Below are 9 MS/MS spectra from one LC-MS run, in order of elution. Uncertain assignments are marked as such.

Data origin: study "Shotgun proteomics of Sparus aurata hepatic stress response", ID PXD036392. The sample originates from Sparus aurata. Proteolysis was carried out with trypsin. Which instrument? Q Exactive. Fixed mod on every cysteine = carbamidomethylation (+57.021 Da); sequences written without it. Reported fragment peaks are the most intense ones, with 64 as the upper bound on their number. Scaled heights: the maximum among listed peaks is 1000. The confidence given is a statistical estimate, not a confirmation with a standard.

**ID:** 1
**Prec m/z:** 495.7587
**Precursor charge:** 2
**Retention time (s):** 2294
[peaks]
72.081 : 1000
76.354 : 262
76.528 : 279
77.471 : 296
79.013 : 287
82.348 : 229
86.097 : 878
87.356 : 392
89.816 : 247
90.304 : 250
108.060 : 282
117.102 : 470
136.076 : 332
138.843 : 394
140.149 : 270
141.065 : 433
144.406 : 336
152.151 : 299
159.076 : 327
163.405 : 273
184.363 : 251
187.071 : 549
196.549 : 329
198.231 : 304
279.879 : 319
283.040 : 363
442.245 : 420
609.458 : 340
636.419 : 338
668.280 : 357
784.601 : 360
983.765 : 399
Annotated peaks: -
Possible sequences: unassigned

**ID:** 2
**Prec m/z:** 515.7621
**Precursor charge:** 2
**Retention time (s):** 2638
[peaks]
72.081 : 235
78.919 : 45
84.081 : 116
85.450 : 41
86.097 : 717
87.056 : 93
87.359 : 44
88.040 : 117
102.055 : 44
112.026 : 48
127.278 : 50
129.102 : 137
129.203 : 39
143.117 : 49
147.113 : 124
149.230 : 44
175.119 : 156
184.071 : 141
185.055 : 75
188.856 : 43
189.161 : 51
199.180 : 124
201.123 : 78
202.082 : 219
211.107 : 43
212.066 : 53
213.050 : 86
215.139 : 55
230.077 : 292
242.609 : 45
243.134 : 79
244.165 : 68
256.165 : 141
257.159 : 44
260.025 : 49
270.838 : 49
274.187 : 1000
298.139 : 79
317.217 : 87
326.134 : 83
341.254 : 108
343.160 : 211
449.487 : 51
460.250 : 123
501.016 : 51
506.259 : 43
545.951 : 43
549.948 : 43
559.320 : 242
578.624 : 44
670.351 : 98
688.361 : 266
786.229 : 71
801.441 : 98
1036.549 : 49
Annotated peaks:
175.119,y1
274.187,y2
460.250,y4
559.320,y5
688.361,y6
801.441,y7
230.077,b2
343.160,b3
257.159,y2-NH3
670.351,y6-H2O
212.066,b2-H2O
213.050,b2-NH3
326.134,b3-NH3
87.056,a1
202.082,a2
215.139,int LE-CO
243.134,int LE
72.081,immonium V
86.097,immonium L/I
88.040,immonium D
102.055,immonium E
Possible sequences:
* NDLEVADVR: 0.95

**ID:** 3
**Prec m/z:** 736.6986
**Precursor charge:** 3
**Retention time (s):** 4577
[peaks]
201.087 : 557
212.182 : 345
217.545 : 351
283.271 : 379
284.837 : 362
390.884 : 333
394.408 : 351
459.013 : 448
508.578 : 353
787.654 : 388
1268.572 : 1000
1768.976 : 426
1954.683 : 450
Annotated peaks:
1268.572,y11
201.087,b2
Possible sequences:
* EALEQAGLKPADIDCVSYTK: 0.30

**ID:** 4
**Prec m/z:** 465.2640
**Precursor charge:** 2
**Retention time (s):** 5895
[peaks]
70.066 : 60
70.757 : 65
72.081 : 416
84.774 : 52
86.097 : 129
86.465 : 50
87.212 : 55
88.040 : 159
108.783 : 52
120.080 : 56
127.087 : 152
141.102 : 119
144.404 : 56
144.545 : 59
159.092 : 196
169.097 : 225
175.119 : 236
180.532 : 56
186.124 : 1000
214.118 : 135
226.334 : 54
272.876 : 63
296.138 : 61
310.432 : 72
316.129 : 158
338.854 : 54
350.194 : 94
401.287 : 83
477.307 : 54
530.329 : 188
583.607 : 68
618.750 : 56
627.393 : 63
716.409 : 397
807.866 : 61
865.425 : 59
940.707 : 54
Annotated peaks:
175.119,y1
401.287,y3
530.329,y4
716.409,y5
214.118,b2
350.194,y5-NH3²⁺
186.124,a2
316.129,int WE
72.081,immonium V
86.097,immonium L/I
159.092,immonium W
Possible sequences:
* NVWEILR: 0.65

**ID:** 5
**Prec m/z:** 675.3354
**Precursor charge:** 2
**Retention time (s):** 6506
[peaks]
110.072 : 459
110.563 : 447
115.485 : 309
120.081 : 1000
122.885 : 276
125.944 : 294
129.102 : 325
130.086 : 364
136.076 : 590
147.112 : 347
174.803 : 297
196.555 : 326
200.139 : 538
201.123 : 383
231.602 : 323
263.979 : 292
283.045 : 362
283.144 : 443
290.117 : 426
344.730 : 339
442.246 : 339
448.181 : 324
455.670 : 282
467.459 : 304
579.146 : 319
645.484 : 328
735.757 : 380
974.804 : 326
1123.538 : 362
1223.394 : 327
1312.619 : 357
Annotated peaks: -
Possible sequences: no reliable match

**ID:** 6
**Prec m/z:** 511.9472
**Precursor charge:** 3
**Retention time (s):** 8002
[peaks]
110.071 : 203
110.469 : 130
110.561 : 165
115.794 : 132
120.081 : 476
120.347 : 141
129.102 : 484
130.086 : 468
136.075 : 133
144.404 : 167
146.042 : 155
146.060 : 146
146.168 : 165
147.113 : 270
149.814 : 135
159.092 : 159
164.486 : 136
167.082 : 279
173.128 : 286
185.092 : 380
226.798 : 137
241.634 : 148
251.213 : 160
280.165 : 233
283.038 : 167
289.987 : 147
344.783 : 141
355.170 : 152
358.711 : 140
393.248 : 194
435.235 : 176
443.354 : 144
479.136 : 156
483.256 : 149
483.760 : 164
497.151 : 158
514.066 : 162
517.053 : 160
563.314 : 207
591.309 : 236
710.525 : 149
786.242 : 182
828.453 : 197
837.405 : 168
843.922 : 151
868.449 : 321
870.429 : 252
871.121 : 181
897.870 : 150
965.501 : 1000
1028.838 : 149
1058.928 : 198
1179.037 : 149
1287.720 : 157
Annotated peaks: -
Possible sequences: unassigned

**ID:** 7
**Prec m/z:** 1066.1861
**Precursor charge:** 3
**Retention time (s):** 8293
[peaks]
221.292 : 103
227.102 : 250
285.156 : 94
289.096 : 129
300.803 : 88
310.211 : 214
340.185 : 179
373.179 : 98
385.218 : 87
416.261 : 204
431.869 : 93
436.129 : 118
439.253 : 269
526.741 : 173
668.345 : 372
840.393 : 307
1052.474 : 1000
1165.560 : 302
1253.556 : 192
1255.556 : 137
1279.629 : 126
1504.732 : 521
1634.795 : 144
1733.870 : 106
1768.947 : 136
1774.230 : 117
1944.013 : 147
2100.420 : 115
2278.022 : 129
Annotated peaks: -
Possible sequences: no confident match

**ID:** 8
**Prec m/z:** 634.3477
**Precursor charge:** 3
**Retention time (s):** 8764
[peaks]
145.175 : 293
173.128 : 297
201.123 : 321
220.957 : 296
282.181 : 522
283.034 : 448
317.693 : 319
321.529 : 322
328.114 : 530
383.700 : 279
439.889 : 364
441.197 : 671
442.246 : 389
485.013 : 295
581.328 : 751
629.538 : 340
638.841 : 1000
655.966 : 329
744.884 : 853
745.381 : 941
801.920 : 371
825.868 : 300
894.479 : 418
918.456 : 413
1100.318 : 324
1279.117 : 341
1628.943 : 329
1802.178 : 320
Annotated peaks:
317.693,y5²⁺
581.328,y9²⁺
638.841,y10²⁺
744.884,y12²⁺
894.479,y15²⁺
201.123,b2
918.456,y7-NH3
282.181,b3-H2O
173.128,a2
328.114,int PDD
441.197,int LPDD
745.381,y12²⁺ isotope
Possible sequences:
* LSVLPDDLIWDVFGRR: 0.90

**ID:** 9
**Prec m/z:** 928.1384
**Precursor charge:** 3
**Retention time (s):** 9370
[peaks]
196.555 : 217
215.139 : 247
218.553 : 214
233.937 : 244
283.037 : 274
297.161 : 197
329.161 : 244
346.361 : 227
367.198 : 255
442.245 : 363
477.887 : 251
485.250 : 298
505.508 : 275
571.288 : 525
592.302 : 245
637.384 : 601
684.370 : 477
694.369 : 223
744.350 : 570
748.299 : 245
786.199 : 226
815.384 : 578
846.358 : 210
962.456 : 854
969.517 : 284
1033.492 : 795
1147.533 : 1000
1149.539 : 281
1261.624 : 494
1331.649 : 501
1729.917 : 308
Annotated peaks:
485.250,y3
744.350,y5
815.384,y6
962.456,y7
1033.492,y8
1147.533,y9
1331.649,y11
571.288,b5
684.370,b6
1261.624,y23-H2O²⁺
367.198,b4-H2O
215.139,a2
329.161,int AAW
442.245,int IAAW
Possible sequences:
* EIAAWLAENGPISVALNAFAMQFYR: 0.90